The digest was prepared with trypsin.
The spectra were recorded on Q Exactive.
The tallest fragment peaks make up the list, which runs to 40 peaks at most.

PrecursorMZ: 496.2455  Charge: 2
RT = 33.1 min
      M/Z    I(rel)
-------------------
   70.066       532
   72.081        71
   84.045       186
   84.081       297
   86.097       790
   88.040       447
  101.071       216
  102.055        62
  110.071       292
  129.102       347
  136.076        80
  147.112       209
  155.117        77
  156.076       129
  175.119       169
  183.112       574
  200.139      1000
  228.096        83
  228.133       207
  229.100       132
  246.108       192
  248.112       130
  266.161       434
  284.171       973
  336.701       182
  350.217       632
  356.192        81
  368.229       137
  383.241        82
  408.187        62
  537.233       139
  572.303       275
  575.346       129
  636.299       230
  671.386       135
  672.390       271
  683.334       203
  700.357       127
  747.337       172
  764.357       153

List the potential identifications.
NLQVENM(+15.99)K, 0.99

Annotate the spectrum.
  72.08 immonium V
  84.05 immonium E-18
  84.08 immonium K-17
  86.10 immonium L/I
  101.07 immonium Q
  102.06 immonium E
  129.10 y1-18
  147.11 y1
  200.14 a2
  228.13 b2
  356.19 b3
  408.19 y3
  537.23 y4
  572.30 y5-64
  636.30 y5
  700.36 y6-64
  747.34 y6-17
  764.36 y6